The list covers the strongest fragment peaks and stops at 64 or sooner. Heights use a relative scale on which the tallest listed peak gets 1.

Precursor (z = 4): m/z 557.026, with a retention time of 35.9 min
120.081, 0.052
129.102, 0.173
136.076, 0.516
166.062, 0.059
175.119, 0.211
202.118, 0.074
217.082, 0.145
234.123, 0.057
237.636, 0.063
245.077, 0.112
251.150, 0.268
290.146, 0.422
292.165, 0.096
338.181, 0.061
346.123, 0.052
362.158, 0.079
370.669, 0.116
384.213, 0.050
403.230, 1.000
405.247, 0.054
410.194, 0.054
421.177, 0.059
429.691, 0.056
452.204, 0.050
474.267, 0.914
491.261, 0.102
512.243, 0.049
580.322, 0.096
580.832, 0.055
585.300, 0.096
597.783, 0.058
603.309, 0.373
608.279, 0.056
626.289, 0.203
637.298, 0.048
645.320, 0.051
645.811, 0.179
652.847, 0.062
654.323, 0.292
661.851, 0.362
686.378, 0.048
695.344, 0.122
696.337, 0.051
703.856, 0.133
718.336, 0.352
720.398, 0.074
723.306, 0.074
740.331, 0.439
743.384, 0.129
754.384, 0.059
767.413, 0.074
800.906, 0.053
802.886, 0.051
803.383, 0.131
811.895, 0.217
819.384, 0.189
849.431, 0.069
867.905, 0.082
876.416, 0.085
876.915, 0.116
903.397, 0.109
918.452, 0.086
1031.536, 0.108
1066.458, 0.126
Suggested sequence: IHSSSNNYYKLVTDEALDR
Confidence: 0.99
Other contenders: nothing close
Modifications: none; Theoretical neutral mass: 2224.0760 Da; Residues the ladder does not order: I1-H2
Peak labels:
136.076 → immonium Y
175.119 → y(1)
202.118 → y(3)++
217.082 → int(TD)
237.636 → y(4)++
245.077 → int(DE)
251.150 → b(2)
290.146 → y(2)
292.165 → int(YK)
338.181 → b(3)
346.123 → int(TDE)
362.158 → b(7)-NH3++
370.669 → b(7)++
403.230 → y(3)
405.247 → int(YKL)
410.194 → y(7)++
452.204 → b(8)++
474.267 → y(4)
512.243 → b(5)
580.322 → y(10)++
585.300 → y(5)-H2O
597.783 → b(10)++
603.309 → y(5)
608.279 → b(6)-H2O
626.289 → b(6)
645.320 → b(11)-H2O++
645.811 → b(11)-NH3++
652.847 → y(11)-H2O++
654.323 → b(11)++
661.851 → y(11)++
695.344 → b(12)-NH3++
703.856 → b(12)++
718.336 → y(6)
723.306 → b(7)-NH3
740.331 → b(7)
743.384 → y(12)++
754.384 → b(13)++
802.886 → b(14)-H2O++
803.383 → b(14)-NH3++
811.895 → b(14)++
819.384 → y(7)
867.905 → b(15)-NH3++
876.416 → b(15)++
876.915 → b(15)++ 13C
903.397 → b(8)
918.452 → y(8)
1031.536 → y(9)
1066.458 → b(9)

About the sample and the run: Conditions of this sample: run type: standard. Ion dissociation was performed by HCD. Origin: chemical peptide synthesis.